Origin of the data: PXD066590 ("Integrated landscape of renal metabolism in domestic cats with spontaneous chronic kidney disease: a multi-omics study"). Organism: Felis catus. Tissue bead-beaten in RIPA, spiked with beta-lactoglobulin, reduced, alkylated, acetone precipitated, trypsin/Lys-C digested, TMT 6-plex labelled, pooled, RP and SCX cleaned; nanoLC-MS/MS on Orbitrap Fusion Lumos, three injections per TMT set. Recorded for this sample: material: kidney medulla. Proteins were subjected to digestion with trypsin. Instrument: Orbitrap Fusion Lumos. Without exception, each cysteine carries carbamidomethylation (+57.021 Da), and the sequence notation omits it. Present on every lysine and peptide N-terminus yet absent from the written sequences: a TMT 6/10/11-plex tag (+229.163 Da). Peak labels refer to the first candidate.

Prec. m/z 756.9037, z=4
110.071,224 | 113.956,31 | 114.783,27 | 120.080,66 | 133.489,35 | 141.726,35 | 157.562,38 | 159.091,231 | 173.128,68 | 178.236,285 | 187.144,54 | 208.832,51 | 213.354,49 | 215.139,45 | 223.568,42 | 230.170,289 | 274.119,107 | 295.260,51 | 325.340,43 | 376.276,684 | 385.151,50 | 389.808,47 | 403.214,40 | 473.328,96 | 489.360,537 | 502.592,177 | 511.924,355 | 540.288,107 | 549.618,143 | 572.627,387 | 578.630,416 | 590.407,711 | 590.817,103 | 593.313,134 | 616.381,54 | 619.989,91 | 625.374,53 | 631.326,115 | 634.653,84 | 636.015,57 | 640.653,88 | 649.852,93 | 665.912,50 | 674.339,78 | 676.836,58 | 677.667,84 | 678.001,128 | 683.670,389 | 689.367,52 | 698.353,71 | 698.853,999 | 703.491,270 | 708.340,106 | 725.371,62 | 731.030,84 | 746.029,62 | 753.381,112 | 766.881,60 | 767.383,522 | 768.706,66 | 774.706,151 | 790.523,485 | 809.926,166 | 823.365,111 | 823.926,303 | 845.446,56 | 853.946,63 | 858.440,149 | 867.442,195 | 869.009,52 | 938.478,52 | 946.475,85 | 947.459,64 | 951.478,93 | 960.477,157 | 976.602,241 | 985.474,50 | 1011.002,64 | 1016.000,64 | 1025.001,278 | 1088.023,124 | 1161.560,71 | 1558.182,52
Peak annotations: 110.071 immonium H; 120.080 immonium F; 159.091 immonium W; 187.144 internal LT-CO; 215.139 internal LT; 230.170 whole tag; 274.119 internal SW; 376.276 y1; 489.360 y2; 511.924 b9^3+; 549.618 b10^3+; 578.630 b11^3+; 590.407 y3; 590.817 b6^2+; 593.313 b3; 640.653 b12^3+; 683.670 b13^3+; 689.367 internal DDKT; 698.853 b8^2+; 703.491 y4; 708.340 b4; 767.383 b9^2+; 774.706 b15^3+; 790.523 y5; 823.365 b5; 823.926 b10^2+; 858.440 b11-H2O^2+; 867.442 b11^2+; 951.478 b12-H2O^2+; 960.477 b12^2+; 976.602 y6; 1016.000 b13-H2O^2+; 1025.001 b13^2+; 1161.560 b15^2+
Best candidate: FTDDDKTDHLSWEWSLTIK
Confidence: very strong
Mods: only the fixed ones | Calculated monoisotopic mass: 3023.5849 Da | Error: +0.3 ppm | Organism: Felis catus | Measured neutral mass: 3023.586 Da